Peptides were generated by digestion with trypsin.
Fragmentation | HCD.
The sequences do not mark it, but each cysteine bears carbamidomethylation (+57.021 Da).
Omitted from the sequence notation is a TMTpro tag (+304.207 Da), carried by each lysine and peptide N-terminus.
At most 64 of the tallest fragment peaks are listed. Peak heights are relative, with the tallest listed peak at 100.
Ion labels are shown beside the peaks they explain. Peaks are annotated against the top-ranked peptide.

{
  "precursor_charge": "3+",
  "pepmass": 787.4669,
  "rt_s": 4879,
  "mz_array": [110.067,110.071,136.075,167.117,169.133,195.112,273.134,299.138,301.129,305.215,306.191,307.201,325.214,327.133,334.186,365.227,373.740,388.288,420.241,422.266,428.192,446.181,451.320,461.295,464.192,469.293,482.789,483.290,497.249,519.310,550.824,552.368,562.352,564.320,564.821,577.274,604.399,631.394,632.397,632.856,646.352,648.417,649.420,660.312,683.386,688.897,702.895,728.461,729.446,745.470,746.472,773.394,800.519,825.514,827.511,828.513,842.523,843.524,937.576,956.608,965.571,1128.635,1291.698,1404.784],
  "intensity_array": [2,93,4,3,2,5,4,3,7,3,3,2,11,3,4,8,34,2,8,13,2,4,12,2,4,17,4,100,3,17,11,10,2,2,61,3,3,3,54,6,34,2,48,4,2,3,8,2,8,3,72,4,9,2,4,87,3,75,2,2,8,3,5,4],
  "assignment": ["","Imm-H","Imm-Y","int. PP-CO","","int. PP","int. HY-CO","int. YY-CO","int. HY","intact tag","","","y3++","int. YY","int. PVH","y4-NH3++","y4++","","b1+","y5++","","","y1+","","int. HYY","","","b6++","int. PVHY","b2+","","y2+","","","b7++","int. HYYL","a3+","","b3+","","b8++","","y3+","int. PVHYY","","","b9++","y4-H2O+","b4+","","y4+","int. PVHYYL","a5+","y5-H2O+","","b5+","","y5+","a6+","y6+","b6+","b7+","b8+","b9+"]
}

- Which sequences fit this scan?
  {"DVIPVHYYLIPPPTK": "99%"}

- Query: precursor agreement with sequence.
  The calculated m/z comes out at 787.4673, for an error of -0.5 ppm.

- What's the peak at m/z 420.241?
  The peak at m/z 420.241 belongs to b1+, i.e. the first residue (D), charge 1+.